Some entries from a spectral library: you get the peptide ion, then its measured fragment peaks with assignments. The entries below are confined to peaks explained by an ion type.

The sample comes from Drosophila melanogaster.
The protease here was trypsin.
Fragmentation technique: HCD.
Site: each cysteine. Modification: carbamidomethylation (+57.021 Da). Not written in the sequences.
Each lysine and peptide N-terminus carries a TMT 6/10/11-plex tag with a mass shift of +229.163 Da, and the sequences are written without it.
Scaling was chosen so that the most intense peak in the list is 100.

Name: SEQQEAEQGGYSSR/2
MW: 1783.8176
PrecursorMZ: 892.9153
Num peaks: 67
112.087 19 R-17 immonium
136.076 64 Y immonium
147.076 7 internal-SS-28
157.109 6 y1-18
158.093 33 y1-17
175.072 8 internal-SS
175.119 72 y1
186.087 6 internal-QG
201.087 9 internal-EA
230.170 100 whole tag
240.098 15 internal-EQ-18
243.109 6 internal-QGG
245.125 26 y2-17
258.109 15 internal-EQ
262.151 17 y2
278.114 7 internal-GGY
289.207 26 a1
317.202 44 b1
329.146 7 internal-QEA
332.157 22 y3-17
349.184 18 y3
368.157 6 internal-EQQ-18
386.167 7 internal-EQQ
418.251 39 a2
446.246 76 b2
495.220 9 y4-17
512.247 11 y4
546.310 27 a3
569.269 17 y5
574.305 65 b3
609.264 9 y6-17
626.290 39 y6
674.368 25 a4
702.364 63 b4
736.338 10 y7-18
737.322 17 y7-17
754.349 74 y7
803.412 30 a5
814.380 8 b5-17
831.407 100 b5
865.381 7 y8-18
874.450 10 a6
883.391 22 y8
883.912 47 precursor-18^2
902.444 65 b6
954.429 79 y9
1003.491 25 a7
1013.476 7 b7-18
1014.461 7 b7-17
1031.487 71 b7
1065.461 10 y10-18
1083.471 45 y10
1131.548 8 a8
1159.545 30 b8
1193.521 8 y11-18
1194.504 15 y11-17
1211.531 45 y11
1216.567 16 b9
1256.564 10 b10-17
1273.587 30 b10
1321.578 16 y12-18
1322.562 21 y12-17
1339.589 53 y12
1408.656 8 a11
1436.653 9 b11
1450.620 11 y13-18
1468.632 37 y13
Confidence: 99%